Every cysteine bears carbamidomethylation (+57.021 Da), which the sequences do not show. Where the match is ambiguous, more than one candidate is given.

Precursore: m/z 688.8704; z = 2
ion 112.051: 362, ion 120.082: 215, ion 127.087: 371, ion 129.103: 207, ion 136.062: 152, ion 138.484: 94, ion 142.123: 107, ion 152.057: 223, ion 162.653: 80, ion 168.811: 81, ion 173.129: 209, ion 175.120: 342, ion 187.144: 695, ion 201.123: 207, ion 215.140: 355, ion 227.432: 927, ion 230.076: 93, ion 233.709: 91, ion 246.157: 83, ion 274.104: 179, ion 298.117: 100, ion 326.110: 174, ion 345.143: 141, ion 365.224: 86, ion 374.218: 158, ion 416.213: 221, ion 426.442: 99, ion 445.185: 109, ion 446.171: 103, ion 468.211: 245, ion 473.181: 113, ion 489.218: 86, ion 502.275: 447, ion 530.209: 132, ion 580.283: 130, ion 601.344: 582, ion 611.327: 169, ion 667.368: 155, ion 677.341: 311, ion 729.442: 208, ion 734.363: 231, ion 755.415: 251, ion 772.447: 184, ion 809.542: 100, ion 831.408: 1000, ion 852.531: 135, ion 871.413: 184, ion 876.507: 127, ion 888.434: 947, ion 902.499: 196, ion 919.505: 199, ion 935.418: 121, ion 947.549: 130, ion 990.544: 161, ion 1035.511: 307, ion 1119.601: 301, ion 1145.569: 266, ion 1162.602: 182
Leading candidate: ITGDAFK(+43.01)VQQAR, probability 0.85; or anything else, probability 0.15
Modified residues: carbamylation on K7
Chemical formula: C59H97N19O19
Calculated monoisotopic mass: 1375.7208 Da
Mass error: +3.9 ppm
Explained intensity: 33%
Bond coverage: 9 of 11
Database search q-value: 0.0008
Protein match: Far upstream element-binding protein 3 (FUBP3, Q96I24)
Residues: 214-225
Residues whose order the peaks leave open: I1-T2, G3-D4
Assigned peaks:
ion 112.051: 362 <unknown>, ion 120.082: 215 <imm(F)>, ion 127.087: 371 <unknown>, ion 129.103: 207 <unknown>, ion 136.062: 152 <unknown>, ion 138.484: 94 <unknown>, ion 142.123: 107 <unknown>, ion 152.057: 223 <unknown>, ion 162.653: 80 <unknown>, ion 168.811: 81 <unknown>, ion 173.129: 209 <unknown>, ion 175.120: 342 <y1>, ion 187.144: 695 <a2>, ion 201.123: 207 <unknown>, ion 215.140: 355 <b2>, ion 227.432: 927 <unknown>, ion 230.076: 93 <unknown>, ion 233.709: 91 <unknown>, ion 246.157: 83 <y2>, ion 274.104: 179 <internal TGD>, ion 298.117: 100 <unknown>, ion 326.110: 174 <unknown>, ion 345.143: 141 <internal TGDA>, ion 365.224: 86 <unknown>, ion 374.218: 158 <y3>, ion 416.213: 221 <unknown>, ion 426.442: 99 <unknown>, ion 445.185: 109 <unknown>, ion 446.171: 103 <unknown>, ion 468.211: 245 <unknown>, ion 473.181: 113 <unknown>, ion 489.218: 86 <unknown>, ion 502.275: 447 <y4>, ion 530.209: 132 <unknown>, ion 580.283: 130 <unknown>, ion 601.344: 582 <y5>, ion 611.327: 169 <unknown>, ion 667.368: 155 <unknown>, ion 677.341: 311 <unknown>, ion 729.442: 208 <unknown>, ion 734.363: 231 <unknown>, ion 755.415: 251 <y6-NH3>, ion 772.447: 184 <y6>, ion 809.542: 100 <unknown>, ion 831.408: 1000 <unknown>, ion 852.531: 135 <unknown>, ion 871.413: 184 <unknown>, ion 876.507: 127 <unknown>, ion 888.434: 947 <unknown>, ion 902.499: 196 <y7-NH3>, ion 919.505: 199 <y7>, ion 935.418: 121 <unknown>, ion 947.549: 130 <unknown>, ion 990.544: 161 <y8>, ion 1035.511: 307 <unknown>, ion 1119.601: 301 <unknown>, ion 1145.569: 266 <y10-NH3>, ion 1162.602: 182 <y10>

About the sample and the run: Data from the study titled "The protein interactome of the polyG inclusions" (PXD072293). Sample source (organism): Homo sapiens. HEK293T nuclei treated with DNase/RNase, washed with 2 M NaCl and 4% sarcosyl, ultracentrifuged to an insoluble inclusion fraction; trypsin digestion; label-free LC-MS/MS. Digestion of the proteins employed trypsin. Fragmentation was carried out by HCD, with timsTOF Pro as the instrument.